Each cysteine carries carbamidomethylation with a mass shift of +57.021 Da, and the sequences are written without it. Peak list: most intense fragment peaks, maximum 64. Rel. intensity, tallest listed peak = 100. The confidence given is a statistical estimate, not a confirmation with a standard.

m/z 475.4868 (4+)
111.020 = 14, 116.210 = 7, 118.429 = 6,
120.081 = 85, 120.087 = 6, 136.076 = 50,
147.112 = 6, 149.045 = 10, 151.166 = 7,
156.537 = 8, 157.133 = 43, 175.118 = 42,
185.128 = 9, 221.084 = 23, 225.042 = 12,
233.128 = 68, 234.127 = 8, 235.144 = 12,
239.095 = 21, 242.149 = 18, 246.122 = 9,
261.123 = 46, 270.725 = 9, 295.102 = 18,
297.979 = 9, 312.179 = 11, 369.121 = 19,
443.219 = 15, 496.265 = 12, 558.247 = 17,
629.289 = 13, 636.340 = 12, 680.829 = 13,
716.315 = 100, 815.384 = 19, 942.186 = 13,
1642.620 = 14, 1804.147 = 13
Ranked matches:
* ALIQYFSPYVSADMHR with an M+1 precursor: probable, 90%
Modified residues: none
Theoretical neutral mass: 1896.9193 Da
Explained intensity: 66%
Bond coverage: 8 of 15
Species: Homo sapiens
Precursor neutral mass: 1897.918 Da (M+1 peak)
Fragment matches:
| m/z | ion |
|---|---|
| 120.081 | immonium F |
| 136.076 | immonium Y |
| 157.133 | a2 |
| 175.118 | y1 |
| 185.128 | b2 |
| 233.128 | PY-CO internal |
| 242.149 | IQ internal |
| 261.123 | PY internal |
| 312.179 | y2 |
| 443.219 | y3 |
| 558.247 | y4 |
| 629.289 | y5 |
| 716.315 | y6 |
| 815.384 | y7 |

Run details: The biological source of the sample is Homo sapiens. The protease here was trypsin. Peptide fragmentation: HCD.